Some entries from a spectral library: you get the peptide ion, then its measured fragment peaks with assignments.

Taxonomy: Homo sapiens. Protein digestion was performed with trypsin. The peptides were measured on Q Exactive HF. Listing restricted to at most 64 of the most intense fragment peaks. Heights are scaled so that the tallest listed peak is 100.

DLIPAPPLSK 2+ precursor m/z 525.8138
84.045;4
84.081;6 imm K-NH3
86.097;100 imm L/I
101.071;2
102.055;3
110.071;6
120.081;12
129.102;11 y1-H2O+
130.065;3
130.086;4 y1-NH3+
131.081;3
136.076;10
141.102;8 PA-CO internal
143.118;3
147.112;7 y1+
159.092;13
159.113;14
169.097;14 PA internal
169.133;3
170.060;3
173.129;5
175.119;7
187.108;2
195.112;2 PP internal
199.180;16 LI-CO internal
201.123;44 a2+
217.081;4
227.175;13 LI internal
229.118;53 b2+
230.148;2
233.165;3
248.161;8
249.160;2
254.159;5
272.176;3
308.197;4 PPL internal
342.202;5 b3+
355.215;8 y7++
359.192;3
400.440;2
413.238;7
419.224;3
444.280;5 y4+
448.211;2
523.323;5 y5-H2O+
540.263;9
541.335;68 y5+
554.283;13
563.236;4
566.289;11
612.370;4 y6+
625.357;5
653.349;14
679.373;4
696.350;2
709.292;3
709.423;43 y7+
710.308;5
793.408;2
811.412;2
822.497;2 y8+
823.399;4
853.469;4
865.458;5
Probability: 99%

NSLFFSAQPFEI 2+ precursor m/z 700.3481
97.263;11
101.071;20 imm Q
102.055;26 imm E
109.686;13
120.081;88 imm F
129.102;34
132.101;28 y1+
136.075;37
140.509;11
174.087;13 a2+
175.118;15
197.129;39
201.124;15 SL internal
202.082;47 b2+
216.348;34
217.134;96 PF-CO internal
235.108;17 FS internal
243.134;89 y2-H2O+
245.128;100 PF internal
245.168;12
261.141;15 y2+
274.187;26
277.119;43 FE internal
297.158;21 b3-H2O+
315.166;88 b3+
328.853;13
329.541;13
365.324;11
366.299;13
374.171;87 PFE internal
408.211;14 y3+
462.235;20 b4+
487.260;14 y4-H2O+
505.263;78 y4+
613.333;13
678.330;13 b6-H2O+
Probability: 99%